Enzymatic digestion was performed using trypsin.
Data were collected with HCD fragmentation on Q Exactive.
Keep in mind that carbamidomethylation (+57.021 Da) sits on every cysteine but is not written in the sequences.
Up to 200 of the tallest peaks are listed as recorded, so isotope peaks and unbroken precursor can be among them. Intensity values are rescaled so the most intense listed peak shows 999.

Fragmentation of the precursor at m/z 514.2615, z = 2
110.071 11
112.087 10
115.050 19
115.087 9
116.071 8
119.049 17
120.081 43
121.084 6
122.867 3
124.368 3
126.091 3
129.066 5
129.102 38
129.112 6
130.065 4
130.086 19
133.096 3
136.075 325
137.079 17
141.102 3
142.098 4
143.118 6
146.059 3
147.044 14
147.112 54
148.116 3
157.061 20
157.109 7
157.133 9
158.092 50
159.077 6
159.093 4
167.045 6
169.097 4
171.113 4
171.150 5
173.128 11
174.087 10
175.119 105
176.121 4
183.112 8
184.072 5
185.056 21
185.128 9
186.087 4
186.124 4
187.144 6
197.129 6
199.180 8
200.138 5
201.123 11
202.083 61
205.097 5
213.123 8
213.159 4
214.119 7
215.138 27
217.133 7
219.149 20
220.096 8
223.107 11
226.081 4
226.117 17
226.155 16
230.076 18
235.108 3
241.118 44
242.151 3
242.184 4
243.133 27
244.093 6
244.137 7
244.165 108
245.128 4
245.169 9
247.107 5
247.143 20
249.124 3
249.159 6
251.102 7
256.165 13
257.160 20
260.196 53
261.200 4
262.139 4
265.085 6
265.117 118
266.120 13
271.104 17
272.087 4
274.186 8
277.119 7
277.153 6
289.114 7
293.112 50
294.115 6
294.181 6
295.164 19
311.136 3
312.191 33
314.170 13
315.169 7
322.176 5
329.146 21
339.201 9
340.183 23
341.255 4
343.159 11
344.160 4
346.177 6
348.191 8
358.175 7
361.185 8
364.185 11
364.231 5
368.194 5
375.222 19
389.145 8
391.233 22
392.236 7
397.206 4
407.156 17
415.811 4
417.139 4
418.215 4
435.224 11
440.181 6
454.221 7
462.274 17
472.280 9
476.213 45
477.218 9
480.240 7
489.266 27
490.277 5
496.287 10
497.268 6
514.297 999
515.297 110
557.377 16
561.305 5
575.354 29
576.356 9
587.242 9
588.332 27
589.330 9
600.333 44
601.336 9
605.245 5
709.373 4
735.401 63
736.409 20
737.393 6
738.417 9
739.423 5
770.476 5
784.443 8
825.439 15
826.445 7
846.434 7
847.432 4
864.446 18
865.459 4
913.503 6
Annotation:
ion	m/z
y1 +K	147.112
y2 +I	260.196
y3 +D	375.222
y4 +N	489.266
y5 +V	588.332
y6 +F	735.401
y7 +E	864.446
b2 +YE	293.112
b3 +F	440.181
y1-H2O	129.102
y1-NH3	130.086
y2-H2O	242.184
y7-H2O	846.434
a2	265.117
int. VND	329.146
int. NDI	343.159
int. FVN	361.185
int. FVND	476.213
Imm-F	120.081
Imm-Y	136.075
Imm-F isotope	121.084
Imm-Y isotope	137.079
y1 isotope	148.116
y2 isotope	261.200
a2 isotope	266.120
b2 isotope	294.115
int. NDI isotope	344.160
int. FVND isotope	477.218
y5 isotope	589.330
y6 isotope	736.409
y7-H2O isotope	847.432
Proposed sequence: YEFVNDIK
Confidence: 99%
Elemental formula: C48H70N10O15; Calculated mass: 1026.5022 Da; Matched intensity: 29%; Observed mass: 1026.508 Da; Termini: one end was not made by the enzyme